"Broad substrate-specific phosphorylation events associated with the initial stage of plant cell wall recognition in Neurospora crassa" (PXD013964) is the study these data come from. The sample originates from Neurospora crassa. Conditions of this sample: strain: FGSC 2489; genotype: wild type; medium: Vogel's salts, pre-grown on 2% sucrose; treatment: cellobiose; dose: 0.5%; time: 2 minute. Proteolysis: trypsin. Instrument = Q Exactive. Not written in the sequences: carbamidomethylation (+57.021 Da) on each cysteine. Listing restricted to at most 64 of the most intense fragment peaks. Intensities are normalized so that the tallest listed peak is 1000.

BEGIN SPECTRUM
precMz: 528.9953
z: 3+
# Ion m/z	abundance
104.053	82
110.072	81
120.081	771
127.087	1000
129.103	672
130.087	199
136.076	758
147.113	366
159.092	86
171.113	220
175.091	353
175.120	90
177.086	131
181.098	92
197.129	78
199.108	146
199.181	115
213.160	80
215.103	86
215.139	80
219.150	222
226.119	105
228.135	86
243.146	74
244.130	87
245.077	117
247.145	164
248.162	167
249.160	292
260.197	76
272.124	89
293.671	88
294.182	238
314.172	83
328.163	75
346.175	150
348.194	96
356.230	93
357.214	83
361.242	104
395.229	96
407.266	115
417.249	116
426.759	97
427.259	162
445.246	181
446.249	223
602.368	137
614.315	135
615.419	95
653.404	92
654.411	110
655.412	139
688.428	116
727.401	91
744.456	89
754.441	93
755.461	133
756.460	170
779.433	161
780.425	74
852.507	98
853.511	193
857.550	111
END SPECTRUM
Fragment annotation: 147.113 y1 +K, 248.162 y2 +T, 361.242 y3 +L, 688.428 y6 +DVL, 247.145 b2 +FV, 602.368 b5 +NKL, 129.103 y1-H2O, 130.087 y1-NH3, 219.150 a2, 314.172 int(VVD), 356.230 int(NKL), 427.259 int(VDVL), 120.081 imm. F
Possible peptides:
  FVNKLPVVDVLLTK - 90%
PTMs: none
Chemical formula: C76H129N17O19
Error: -0.6 ppm
Cleavages seen: 6 of 13
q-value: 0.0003
Organism: Neurospora crassa
Precursor neutral mass: 1583.964 Da